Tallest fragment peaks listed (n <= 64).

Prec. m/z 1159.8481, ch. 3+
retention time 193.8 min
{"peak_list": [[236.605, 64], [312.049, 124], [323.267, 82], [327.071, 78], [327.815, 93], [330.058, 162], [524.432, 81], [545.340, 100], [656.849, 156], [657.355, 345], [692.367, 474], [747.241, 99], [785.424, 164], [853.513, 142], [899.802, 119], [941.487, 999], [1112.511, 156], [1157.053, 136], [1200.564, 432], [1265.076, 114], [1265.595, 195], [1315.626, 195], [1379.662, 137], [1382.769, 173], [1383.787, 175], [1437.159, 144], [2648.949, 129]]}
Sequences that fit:
1. DSSGQEDETQSSNDDPSQSVASQDAQEIIRPR at M+1: 0.70
2. DSSGQEDETQ(deam)SSNDDPSQSVASQDAQEIIRPR: 0.10
3. DSSGQ(deam)EDETQSSNDDPSQSVASQDAQEIIRPR: 0.10
Source protein: Mesoderm induction early response protein 1 (MIER1, Q8N108) | Location: 120-151 | Organism: Homo sapiens | Precursor neutral mass: 3476.522 Da (M+1 peak)
Annotated peaks, taking the likeliest candidate:
- 656.85: y11++
- 657.36: y11++ M+1
- 692.37: y12++
- 785.42: y14++
- 941.49: y17++
- 1157.05: y21++
- 1200.56: y22++
- 1437.16: y26++

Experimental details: The analysed material came from Homo sapiens. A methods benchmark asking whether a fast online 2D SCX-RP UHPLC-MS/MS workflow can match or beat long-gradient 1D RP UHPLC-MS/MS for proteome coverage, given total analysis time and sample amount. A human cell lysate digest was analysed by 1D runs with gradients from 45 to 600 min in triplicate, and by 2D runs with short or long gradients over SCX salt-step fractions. Sample conditions: material: cell lysate tryptic digest; method: 1D RP UHPLC-MS/MS, 600 min gradient. Cleavage enzyme: trypsin. Fragmentation technique: HCD.